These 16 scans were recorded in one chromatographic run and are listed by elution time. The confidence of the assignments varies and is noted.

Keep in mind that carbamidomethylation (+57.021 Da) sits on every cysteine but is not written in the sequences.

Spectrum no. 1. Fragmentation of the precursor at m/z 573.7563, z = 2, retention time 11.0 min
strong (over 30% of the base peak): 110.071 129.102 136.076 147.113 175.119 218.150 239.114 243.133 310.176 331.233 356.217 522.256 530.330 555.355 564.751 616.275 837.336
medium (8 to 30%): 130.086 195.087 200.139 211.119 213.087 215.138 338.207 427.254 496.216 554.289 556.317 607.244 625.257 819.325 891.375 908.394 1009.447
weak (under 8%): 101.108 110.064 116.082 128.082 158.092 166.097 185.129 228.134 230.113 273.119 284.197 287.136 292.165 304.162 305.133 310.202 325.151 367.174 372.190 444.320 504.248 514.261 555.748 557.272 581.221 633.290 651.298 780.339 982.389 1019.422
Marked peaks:
- 147.113: y1
- 310.176: y2
- 522.256: y4
- 651.298: y5
- 780.339: y6
- 908.394: y7
- 1009.447: y8
- 239.114: b2
- 367.174: b3
- 496.216: b4
- 625.257: b5
- 837.336: b7
- 129.102: y1-H2O
- 130.086: y1-NH3
- 292.165: y2-H2O
- 504.248: y4-H2O
- 633.290: y5-H2O
- 891.375: y7-NH3
- 607.244: b5-H2O
- 819.325: b7-H2O
- 982.389: b8-H2O
- 211.119: a2
- 564.751: p-H2O++
- 213.087: int PD
- 230.113: int TQ
- 101.108: K immonium
- 110.071: H immonium
- 136.076: Y immonium
Candidate: HTQEEPDYK (near certain, 99%)
Residues the ladder does not order: P6-D7

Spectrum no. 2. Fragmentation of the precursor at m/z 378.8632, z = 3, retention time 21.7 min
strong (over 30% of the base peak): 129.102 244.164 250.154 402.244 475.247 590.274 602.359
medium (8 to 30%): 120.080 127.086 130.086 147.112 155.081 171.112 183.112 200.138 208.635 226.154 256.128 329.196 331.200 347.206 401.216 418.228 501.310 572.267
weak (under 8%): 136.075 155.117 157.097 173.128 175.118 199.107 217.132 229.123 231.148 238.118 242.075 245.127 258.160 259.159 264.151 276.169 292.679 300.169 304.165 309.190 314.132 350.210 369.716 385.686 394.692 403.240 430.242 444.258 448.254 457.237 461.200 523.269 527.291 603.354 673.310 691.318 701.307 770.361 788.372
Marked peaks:
- 147.112: y1
- 244.164: y2
- 331.200: y3
- 418.228: y4
- 475.247: y5
- 590.274: y6
- 691.318: y7
- 788.372: y8
- 394.692: y8++
- 200.138: b2
- 347.206: b3
- 444.258: b4
- 129.102: y1-H2O
- 130.086: y1-NH3
- 226.154: y2-H2O
- 157.097: y3-H2O++
- 457.237: y5-H2O
- 229.123: y5-H2O++
- 572.267: y6-H2O
- 673.310: y7-H2O
- 770.361: y8-H2O
- 385.686: y8-H2O++
- 523.269: y10-H2O++
- 183.112: b2-NH3
- 329.196: b3-H2O
- 527.291: b5-H2O
- 264.151: b5-H2O++
- 171.112: int PT-CO
- 199.107: int PT
- 217.132: int FP-CO
- 245.127: int FP
- 276.169: int KF
- 314.132: int PTD
- 461.200: int FPTD
- 120.080: F immonium
Candidate: AKFPTDGSSPK (near certain, 99%)
Protein match: Fructose-1,6-bisphosphatase, cytosolic (AXG93_4491s1030, A0A176WS00)
Residues the ladder does not order: A1-K2
Apparently also in the isolation window: GPTVAGVR (2+), giving b2 155.081, y1 175.118, b3 256.128, y4 402.244, y5 501.310, y6 602.359

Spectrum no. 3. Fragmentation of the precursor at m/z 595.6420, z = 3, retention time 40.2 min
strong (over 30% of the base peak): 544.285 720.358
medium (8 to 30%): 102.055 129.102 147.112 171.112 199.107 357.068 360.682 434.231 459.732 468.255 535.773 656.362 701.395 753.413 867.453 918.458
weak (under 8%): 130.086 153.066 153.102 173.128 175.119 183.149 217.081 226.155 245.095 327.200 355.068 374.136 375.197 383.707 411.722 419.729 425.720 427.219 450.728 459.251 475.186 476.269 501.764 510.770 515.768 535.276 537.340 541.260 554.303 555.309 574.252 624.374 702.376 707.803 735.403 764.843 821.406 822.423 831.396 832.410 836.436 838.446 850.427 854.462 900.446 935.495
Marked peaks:
- 147.112: y1
- 476.269: y4
- 720.358: y6
- 360.682: y6++
- 821.406: y7
- 918.458: y8
- 459.732: y8++
- 199.107: b2
- 327.200: b3
- 537.340: b5
- 624.374: b6
- 753.413: b7
- 867.453: b8
- 434.231: b8++
- 129.102: y1-H2O
- 130.086: y1-NH3
- 656.362: y6-CH4SO
- 854.462: y8-CH4SO
- 900.446: y8-H2O
- 450.728: y8-H2O++
- 735.403: b7-H2O
- 850.427: b8-NH3
- 425.720: b8-NH3++
- 171.112: a2
- 217.081: int SE
- 226.155: int PK
- 245.095: int PM[+15.9949]
- 374.136: int PM[+15.9949]E
- 427.219: int PLSE
- 475.186: int TPM[+15.9949]E
- 541.260: int PLSEN
- 574.252: int PM[+15.9949]ETV
- 102.055: E immonium
Candidate: TPKPLSENPTPM[+15.9949]ETVK (near certain, 99%)
Protein match: Uncharacterized protein (AXG93_3017s1510, A0A176WGM4)
Residues the ladder does not order: T1-P2, P4-L5, P11-M12, E13-V15

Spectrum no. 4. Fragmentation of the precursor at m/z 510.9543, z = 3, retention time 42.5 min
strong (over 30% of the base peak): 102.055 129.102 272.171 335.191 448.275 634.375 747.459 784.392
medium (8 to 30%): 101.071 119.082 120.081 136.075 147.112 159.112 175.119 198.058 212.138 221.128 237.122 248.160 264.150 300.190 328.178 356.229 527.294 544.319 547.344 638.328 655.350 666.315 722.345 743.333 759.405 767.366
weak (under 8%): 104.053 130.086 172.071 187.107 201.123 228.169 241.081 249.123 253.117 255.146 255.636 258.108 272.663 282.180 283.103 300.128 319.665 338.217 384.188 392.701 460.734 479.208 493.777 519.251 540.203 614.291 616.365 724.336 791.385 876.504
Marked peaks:
- 147.112: y1
- 248.160: y2
- 335.191: y3
- 448.275: y4
- 547.344: y5
- 634.375: y6
- 747.459: y7
- 876.504: y8
- 228.169: b2
- 356.229: b3
- 527.294: b5
- 264.150: b5++
- 655.350: b6
- 328.178: b6++
- 784.392: b7
- 392.701: b7++
- 129.102: y1-H2O
- 130.086: y1-NH3
- 616.365: y6-H2O
- 493.777: y9-H2O++
- 338.217: b3-H2O
- 255.146: b5-H2O++
- 255.636: b5-NH3++
- 638.328: b6-NH3
- 319.665: b6-NH3++
- 767.366: b7-NH3
- 384.188: b7-NH3++
- 159.112: int SV-CO
- 172.071: int GN
- 187.107: int SV
- 201.123: int LS
- 258.108: int QE
- 282.180: int LSV-H2O
- 300.128: int QGN
- 300.190: int LSV
- 101.071: Q immonium
- 102.055: E immonium
Candidate: KVQGNQELSVISTK (near certain, 99%)
Protein match: Mg-protoporphyrin IX chelatase (AXG93_698s1030, A0A176VEP4)
Residues the ladder does not order: K1-V2, G4-N5

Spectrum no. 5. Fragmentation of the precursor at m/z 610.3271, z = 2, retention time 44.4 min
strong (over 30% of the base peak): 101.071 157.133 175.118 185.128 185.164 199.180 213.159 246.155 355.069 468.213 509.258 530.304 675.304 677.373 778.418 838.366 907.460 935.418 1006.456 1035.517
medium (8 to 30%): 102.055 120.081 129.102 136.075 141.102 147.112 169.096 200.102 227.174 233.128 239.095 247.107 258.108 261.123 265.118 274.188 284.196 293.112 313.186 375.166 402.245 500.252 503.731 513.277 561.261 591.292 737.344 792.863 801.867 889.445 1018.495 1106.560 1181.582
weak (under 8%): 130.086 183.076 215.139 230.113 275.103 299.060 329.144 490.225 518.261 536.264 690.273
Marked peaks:
- 175.118: y1
- 274.188: y2
- 402.245: y3
- 530.304: y4
- 677.373: y5
- 778.418: y6
- 907.460: y7
- 1035.517: y8
- 518.261: y8++
- 1106.560: y9
- 185.128: b2
- 313.186: b3
- 513.277: y4-NH3
- 889.445: y7-H2O
- 1018.495: y8-NH3
- 509.258: y8-H2O++
- 157.133: a2
- 329.144: int AQE
- 101.071: Q immonium
- 102.055: E immonium
- 120.081: F immonium
Candidate: LAQETFQQVR (near certain, 99%)
Protein match: SET domain-containing protein (MARPO_0082s0074, A0A2R6WK59)
Residues the ladder does not order: none

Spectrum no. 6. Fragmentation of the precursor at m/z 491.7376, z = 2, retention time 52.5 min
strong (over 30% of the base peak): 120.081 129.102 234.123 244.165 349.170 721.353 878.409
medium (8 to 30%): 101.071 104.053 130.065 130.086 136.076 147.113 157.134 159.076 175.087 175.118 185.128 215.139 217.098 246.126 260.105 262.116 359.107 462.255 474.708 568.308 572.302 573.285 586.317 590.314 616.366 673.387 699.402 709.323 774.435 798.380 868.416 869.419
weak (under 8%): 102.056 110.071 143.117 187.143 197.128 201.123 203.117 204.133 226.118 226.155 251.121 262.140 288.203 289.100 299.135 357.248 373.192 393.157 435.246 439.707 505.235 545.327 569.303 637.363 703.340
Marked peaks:
- 147.113: y1
- 262.140: y2
- 349.170: y3
- 462.255: y4
- 590.314: y5
- 721.353: y6
- 868.416: y7
- 262.116: b2
- 393.157: b3
- 129.102: y1-H2O
- 130.086: y1-NH3
- 572.302: y5-H2O
- 573.285: y5-NH3
- 703.340: y6-H2O
- 234.123: a2
- 201.123: int LS
- 260.105: int MQ
- 373.192: int MQL
- 101.071: Q immonium
- 104.053: M immonium
- 120.081: F immonium
Candidate: NFMQLSDK (near certain, 99%)
Residues the ladder does not order: none
Apparently also in the isolation window: KQDITITGASTLPK (3+), giving y2 244.165, y3 357.248, y5 545.327, b5 586.317, y6 616.366, y7 673.387, b6 699.402, y8 774.435

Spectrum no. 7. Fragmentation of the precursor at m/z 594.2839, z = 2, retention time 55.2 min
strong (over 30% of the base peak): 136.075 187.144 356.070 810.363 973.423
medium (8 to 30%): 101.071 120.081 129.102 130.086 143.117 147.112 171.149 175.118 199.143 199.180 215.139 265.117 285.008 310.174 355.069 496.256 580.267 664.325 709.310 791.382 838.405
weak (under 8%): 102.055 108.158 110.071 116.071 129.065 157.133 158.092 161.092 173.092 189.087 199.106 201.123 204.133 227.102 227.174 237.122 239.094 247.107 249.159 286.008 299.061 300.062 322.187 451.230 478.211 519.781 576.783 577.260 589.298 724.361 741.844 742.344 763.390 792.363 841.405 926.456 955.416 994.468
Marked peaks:
- 175.118: y1
- 322.187: y2
- 451.230: y3
- 580.267: y4
- 709.310: y5
- 810.363: y6
- 973.423: y7
- 215.139: b2
- 158.092: y1-NH3
- 955.416: y7-H2O
- 478.211: y7-H2O++
- 187.144: a2
- 237.122: int YT-CO
- 247.107: int YT-H2O
- 265.117: int YT
- 102.055: E immonium
- 120.081: F immonium
- 136.075: Y immonium
Candidate: TLYTEEEFR (near certain, 99%)
Protein match: Myb-like domain-containing protein (AXG93_107s1230, A0A176WHM3)
Residues the ladder does not order: T1-L2

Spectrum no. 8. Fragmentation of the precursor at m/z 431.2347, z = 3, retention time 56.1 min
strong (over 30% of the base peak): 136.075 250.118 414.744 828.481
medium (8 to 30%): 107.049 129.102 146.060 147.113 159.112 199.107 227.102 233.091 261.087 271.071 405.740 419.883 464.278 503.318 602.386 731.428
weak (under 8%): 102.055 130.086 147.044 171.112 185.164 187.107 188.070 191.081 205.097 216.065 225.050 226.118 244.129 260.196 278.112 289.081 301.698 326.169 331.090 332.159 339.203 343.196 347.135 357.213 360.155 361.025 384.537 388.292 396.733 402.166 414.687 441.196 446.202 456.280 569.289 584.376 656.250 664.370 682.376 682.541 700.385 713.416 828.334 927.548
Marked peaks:
- 147.113: y1
- 260.196: y2
- 388.292: y3
- 503.318: y4
- 602.386: y5
- 301.698: y5++
- 731.428: y6
- 828.481: y7
- 414.744: y7++
- 927.548: y8
- 464.278: y8++
- 278.112: b2
- 129.102: y1-H2O
- 130.086: y1-NH3
- 584.376: y5-H2O
- 713.416: y6-H2O
- 357.213: y6-H2O++
- 405.740: y7-H2O++
- 261.087: b2-NH3
- 347.135: b3-H2O
- 446.202: b4-H2O
- 250.118: a2
- 159.112: int SV-CO
- 187.107: int SV
- 199.107: int PE-CO
- 227.102: int PE
- 244.129: int DK
- 326.169: int VPE
- 343.196: int VDK
- 441.196: int PEVD
- 456.280: int VDKL
- 569.289: int PEVDK
- 682.376: int PEVDKL
- 102.055: E immonium
- 136.075: Y immonium
Candidate: NYSVPEVDKLK (near certain, 99%)
Protein match: E1 ubiquitin-activating enzyme (AXG93_421s1070, A0A176VKI0)
Residues the ladder does not order: N1-Y2

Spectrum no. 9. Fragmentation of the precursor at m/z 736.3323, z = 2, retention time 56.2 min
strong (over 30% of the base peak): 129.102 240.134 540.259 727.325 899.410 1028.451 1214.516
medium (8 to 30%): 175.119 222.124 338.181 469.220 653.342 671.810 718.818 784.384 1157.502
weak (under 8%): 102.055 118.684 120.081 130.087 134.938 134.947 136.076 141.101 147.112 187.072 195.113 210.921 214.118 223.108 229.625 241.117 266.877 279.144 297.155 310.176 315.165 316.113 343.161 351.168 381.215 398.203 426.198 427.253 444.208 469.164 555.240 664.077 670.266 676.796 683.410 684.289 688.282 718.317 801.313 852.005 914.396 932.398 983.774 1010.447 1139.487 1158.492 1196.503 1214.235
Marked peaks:
- 175.119: y1
- 338.181: y2
- 469.220: y3
- 540.259: y4
- 653.342: y5
- 784.384: y6
- 899.410: y7
- 1028.451: y8
- 1157.502: y9
- 1214.516: y10
- 671.810: y11++
- 315.165: b3
- 444.208: b4
- 688.282: b6
- 932.398: b8
- 1010.447: y8-H2O
- 1139.487: y9-H2O
- 1196.503: y10-H2O
- 240.134: b2-H2O
- 241.117: b2-NH3
- 297.155: b3-H2O
- 426.198: b4-H2O
- 555.240: b5-H2O
- 670.266: b6-H2O
- 801.313: b7-H2O
- 914.396: b8-H2O
- 102.055: a1
- 727.325: p-H2O++
- 187.072: int GE
- 316.113: int GEE
- 136.076: Y immonium
Candidate: EKGEEDMIAMYR (near certain, 99%)
Residues the ladder does not order: none

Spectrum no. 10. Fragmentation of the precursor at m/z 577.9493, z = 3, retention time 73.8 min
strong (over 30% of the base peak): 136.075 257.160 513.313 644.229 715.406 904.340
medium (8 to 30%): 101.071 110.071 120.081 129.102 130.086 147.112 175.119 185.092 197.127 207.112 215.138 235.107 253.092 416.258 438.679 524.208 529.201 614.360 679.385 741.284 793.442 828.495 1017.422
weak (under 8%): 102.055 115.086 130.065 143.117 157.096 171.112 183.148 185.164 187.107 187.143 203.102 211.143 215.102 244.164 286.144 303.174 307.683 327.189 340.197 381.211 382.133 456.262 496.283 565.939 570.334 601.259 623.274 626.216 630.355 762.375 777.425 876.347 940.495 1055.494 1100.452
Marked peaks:
- 175.119: y1
- 303.174: y2
- 416.258: y3
- 513.313: y4
- 257.160: y4++
- 614.360: y5
- 307.683: y5++
- 715.406: y6
- 828.495: y7
- 496.283: y8++
- 529.201: b4
- 644.229: b5
- 741.284: b6
- 904.340: b7
- 1017.422: b8
- 626.216: b5-H2O
- 1100.452: b9-H2O
- 601.259: b10-H2O++
- 235.107: a2
- 876.347: a7
- 183.148: int PI-CO
- 185.092: int TT-H2O
- 187.143: int LT-CO
- 197.127: int LT-H2O
- 203.102: int TT
- 211.143: int PI
- 215.138: int LT
- 253.092: int HD
- 382.133: int EHD
- 101.071: Q immonium
- 102.055: E immonium
- 110.071: H immonium
- 120.081: F immonium
- 136.075: Y immonium
Candidate: DFEHDPYLTTPIQR (near certain, 99%)
Protein match: riboflavin kinase (AXG93_2839s1320, A0A176VGX9)
Residues the ladder does not order: D1-H4

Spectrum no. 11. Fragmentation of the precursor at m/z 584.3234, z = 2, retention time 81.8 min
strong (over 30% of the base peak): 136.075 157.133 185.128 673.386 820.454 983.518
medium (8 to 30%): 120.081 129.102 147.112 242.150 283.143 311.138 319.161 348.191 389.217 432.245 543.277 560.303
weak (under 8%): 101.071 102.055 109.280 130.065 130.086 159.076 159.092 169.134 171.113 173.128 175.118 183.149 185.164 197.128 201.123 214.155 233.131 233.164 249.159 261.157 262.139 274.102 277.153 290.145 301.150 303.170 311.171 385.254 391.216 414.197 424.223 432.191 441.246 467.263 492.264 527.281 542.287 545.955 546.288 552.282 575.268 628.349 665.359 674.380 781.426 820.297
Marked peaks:
- 147.112: y1
- 262.139: y2
- 319.161: y3
- 432.245: y4
- 560.303: y5
- 673.386: y6
- 820.454: y7
- 983.518: y8
- 492.264: y8++
- 185.128: b2
- 348.191: b3
- 129.102: y1-H2O
- 130.086: y1-NH3
- 301.150: y3-H2O
- 542.287: y5-H2O
- 543.277: y5-NH3
- 157.133: a2
- 171.113: int IG
- 214.155: int IQ-CO
- 242.150: int IQ
- 249.159: int LY-CO
- 277.153: int LY
- 283.143: int YF-CO
- 311.138: int YF
- 389.217: int FIQ
- 414.197: int QIGD
- 424.223: int LYF
- 552.282: int YFIQ
- 101.071: Q immonium
- 120.081: F immonium
- 136.075: Y immonium
Candidate: ALYFIQIGDK (near certain, 99%)
Protein match: 26S proteasome regulatory subunit RPN7 (AXG93_2018s1130, A0A176WFP0)
Residues the ladder does not order: A1-L2

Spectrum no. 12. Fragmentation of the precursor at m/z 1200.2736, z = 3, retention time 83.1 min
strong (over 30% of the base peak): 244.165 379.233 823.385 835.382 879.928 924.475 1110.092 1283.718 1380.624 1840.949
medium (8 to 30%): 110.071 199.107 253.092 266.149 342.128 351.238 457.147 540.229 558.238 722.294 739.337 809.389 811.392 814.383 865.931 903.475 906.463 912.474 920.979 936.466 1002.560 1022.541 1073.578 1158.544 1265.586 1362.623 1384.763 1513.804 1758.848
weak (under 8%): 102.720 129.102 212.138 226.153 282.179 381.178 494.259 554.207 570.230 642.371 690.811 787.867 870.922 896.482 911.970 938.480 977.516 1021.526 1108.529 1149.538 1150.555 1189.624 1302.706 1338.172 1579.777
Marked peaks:
- 244.165: y2
- 903.475: y8
- 1073.578: y10
- 1283.718: y12
- 1384.763: y13
- 1513.804: y14
- 1840.949: y17
- 920.979: y17++
- 977.516: y18++
- 1110.092: y21++
- 1338.172: y25++
- 253.092: b2
- 811.392: b7
- 924.475: b8
- 1021.526: b9
- 1265.586: b11
- 1380.624: b12
- 690.811: b12++
- 739.337: b13++
- 787.867: b14++
- 823.385: b15++
- 1758.848: b16
- 879.928: b16++
- 1158.544: b21++
- 129.102: y1-H2O
- 226.153: y2-H2O
- 911.970: y17-H2O++
- 906.463: b8-H2O
- 1362.623: b12-H2O
- 814.383: b15-H2O++
- 870.922: b16-H2O++
- 1149.538: b21-H2O++
- 896.482: a8
- 199.107: int PT
- 266.149: int PPA
- 282.179: int PAI
- 342.128: int PED
- 379.233: int PPAI
- 381.178: int DPPA
- 554.207: int PEDDP
- 558.238: int PTEET
- 110.071: H immonium
- 912.474: y17-H2O++ iso1
Candidate: HDKETSLLPEDDPPAIPTEETPIAVTQETSIPK (near certain, 99%)
Protein match: Uncharacterized protein (AXG93_2381s1380, A0A176VQ56)
Residues the ladder does not order: H1-D2, K3-L7, E10-D11, P17-E19, P22-I23, A24-V25, T26-I31, P32-K33

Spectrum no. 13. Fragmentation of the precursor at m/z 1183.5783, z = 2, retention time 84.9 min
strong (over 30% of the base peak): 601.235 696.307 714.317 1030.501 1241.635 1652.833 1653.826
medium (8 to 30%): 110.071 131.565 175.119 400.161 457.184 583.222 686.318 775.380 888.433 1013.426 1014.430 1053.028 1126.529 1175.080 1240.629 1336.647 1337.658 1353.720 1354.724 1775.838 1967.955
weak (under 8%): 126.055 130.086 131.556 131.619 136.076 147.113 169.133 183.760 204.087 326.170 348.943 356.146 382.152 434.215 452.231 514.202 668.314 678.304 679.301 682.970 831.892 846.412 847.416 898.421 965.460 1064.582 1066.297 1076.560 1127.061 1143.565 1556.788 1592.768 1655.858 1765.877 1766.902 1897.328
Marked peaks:
- 175.119: y1
- 775.380: y7
- 846.412: y8
- 1030.501: y10
- 1143.565: y11
- 1240.629: y12
- 1353.720: y13
- 1652.833: y16
- 400.161: b3
- 457.184: b4
- 514.202: b5
- 601.235: b6
- 714.317: b7
- 1013.426: b10
- 1126.529: b11
- 1336.647: b13
- 382.152: b3-H2O
- 583.222: b6-H2O
- 696.307: b7-H2O
- 1175.080: p-NH3++
- 326.170: int DLP
- 110.071: H immonium
- 847.416: y8 iso1
- 1014.430: b10 iso1
- 1337.658: b13 iso1
- 1354.724: y13 iso1
Candidate: DFHGGSIPSDLPLPSAPGMTVDR (near certain, 99%)
Protein match: Uncharacterized protein (AXG93_2584s1480, A0A176VGN8)
Residues the ladder does not order: D1-H3, P8-D10, P14-S15, P17-D22

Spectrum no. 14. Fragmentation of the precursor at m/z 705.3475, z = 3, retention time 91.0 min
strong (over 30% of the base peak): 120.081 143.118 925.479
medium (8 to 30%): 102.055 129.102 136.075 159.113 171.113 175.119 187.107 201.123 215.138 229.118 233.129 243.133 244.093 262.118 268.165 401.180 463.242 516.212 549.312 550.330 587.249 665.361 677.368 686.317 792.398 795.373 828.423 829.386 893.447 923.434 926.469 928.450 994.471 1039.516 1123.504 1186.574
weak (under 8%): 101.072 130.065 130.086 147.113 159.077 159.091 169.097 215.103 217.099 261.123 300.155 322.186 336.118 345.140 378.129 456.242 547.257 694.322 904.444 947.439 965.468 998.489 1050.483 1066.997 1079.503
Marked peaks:
- 175.119: y1
- 550.330: y4
- 665.361: y5
- 828.423: y6
- 925.479: y7
- 463.242: y7++
- 1039.516: y8
- 1186.574: y9
- 243.133: b2
- 829.386: b8
- 928.450: b9
- 215.138: a2
- 143.118: int AV-CO
- 171.113: int AV
- 187.107: int VD-CO
- 201.123: int DL-CO
- 215.103: int VD
- 229.118: int DL
- 233.129: int PY-CO
- 261.123: int PY
- 262.118: int FN
- 516.212: int PM[+15.9949]GVD
- 587.249: int PM[+15.9949]GVDA
- 102.055: E immonium
- 120.081: F immonium
- 136.075: Y immonium
Candidate: LEPM[+15.9949]GVDAVFNPYDLYVR (near certain, 99%)
Protein match: Pantoate--beta-alanine ligase (Mp_3g05500, A0AAF6AXQ0)
Residues the ladder does not order: L1-E2, P3-A8, L15-V17

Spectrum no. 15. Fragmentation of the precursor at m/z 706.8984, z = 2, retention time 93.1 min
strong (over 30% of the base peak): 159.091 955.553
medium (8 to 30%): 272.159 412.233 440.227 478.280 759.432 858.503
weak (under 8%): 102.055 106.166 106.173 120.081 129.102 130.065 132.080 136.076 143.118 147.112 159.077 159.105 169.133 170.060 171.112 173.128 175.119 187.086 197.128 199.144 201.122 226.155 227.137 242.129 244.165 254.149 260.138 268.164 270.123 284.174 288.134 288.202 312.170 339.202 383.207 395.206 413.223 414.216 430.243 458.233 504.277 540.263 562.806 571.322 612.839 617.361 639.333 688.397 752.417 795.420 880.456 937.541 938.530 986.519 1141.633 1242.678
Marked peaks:
- 175.119: y1
- 288.202: y2
- 504.277: y4
- 617.361: y5
- 688.397: y6
- 759.432: y7
- 858.503: y8
- 955.553: y9
- 478.280: y9++
- 1141.633: y10
- 571.322: y10++
- 1242.678: y11
- 171.112: b2
- 272.159: b3
- 458.233: b4
- 937.541: y9-H2O
- 938.530: y9-NH3
- 562.806: y10-NH3++
- 612.839: y11-H2O++
- 254.149: b3-H2O
- 440.227: b4-H2O
- 143.118: a2
- 244.165: a3
- 430.243: a4
- 169.133: int PV-CO
- 173.128: int LS-CO
- 197.128: int PV
- 201.122: int LS
- 260.138: int TW-CO
- 268.164: int PVA
- 270.123: int TW-H2O
- 288.134: int TW
- 339.202: int PVAA
- 383.207: int WPV
- 102.055: E immonium
- 159.091: W immonium
Candidate: GLTWPVAALSELR (near certain, 99%)
Protein match: Photosystem I reaction center subunit III (AXG93_3661s1310, A0A176VMU7)
Residues the ladder does not order: G1-L2, S10-E11

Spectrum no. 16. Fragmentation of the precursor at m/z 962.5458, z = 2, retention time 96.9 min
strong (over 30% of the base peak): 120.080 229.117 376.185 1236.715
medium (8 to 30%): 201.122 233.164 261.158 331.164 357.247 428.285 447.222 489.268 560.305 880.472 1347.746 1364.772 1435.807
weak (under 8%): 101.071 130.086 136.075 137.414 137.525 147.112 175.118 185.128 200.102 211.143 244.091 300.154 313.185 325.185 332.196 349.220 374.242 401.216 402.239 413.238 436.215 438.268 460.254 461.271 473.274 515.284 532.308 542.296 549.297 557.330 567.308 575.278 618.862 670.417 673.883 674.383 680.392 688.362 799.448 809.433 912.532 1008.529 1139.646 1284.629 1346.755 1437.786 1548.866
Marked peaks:
- 147.112: y1
- 357.247: y3
- 428.285: y4
- 557.330: y5
- 670.417: y6
- 799.448: y7
- 912.532: y8
- 1236.715: y11
- 618.862: y11++
- 1364.772: y12
- 1435.807: y13
- 229.117: b2
- 376.185: b3
- 489.268: b4
- 560.305: b5
- 688.362: b6
- 130.086: y1-NH3
- 1346.755: y12-H2O
- 1347.746: y12-NH3
- 673.883: y12-H2O++
- 674.383: y12-NH3++
- 542.296: b5-H2O
- 201.122: a2
- 461.271: a4
- 532.308: a5
- 185.128: int LA
- 200.102: int AQ
- 211.143: int PI
- 233.164: int LF-CO
- 261.158: int LF
- 313.185: int LAQ
- 325.185: int PNL
- 332.196: int FLA
- 374.242: int LFL
- 438.268: int PNLL
- 460.254: int FLAQ
- 567.308: int PNLLE
- 680.392: int PNLLEL
- 101.071: Q immonium
- 120.080: F immonium
Candidate: DLFLAQPNLLELEAPIK (toss-up, 50%) or DIFLAQPNLLELEAPIK (toss-up, 50%)
These differ only by I and L, which have the same mass.

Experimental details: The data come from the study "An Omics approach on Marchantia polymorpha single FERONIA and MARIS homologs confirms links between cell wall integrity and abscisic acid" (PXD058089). Sample origin: Marchantia polymorpha. The study compares Marchantia polymorpha knock-down mutants of the FERONIA homolog (Mpfer-1) and the MARIS homolog (Mpmri-1) with wild-type Tak-1 and Tak-2 by transcriptomics and proteomics. It asks how these cell wall integrity components regulate defense and abscisic acid responses. Proteolysis was carried out with trypsin. Setup: Q Exactive Plus, HCD.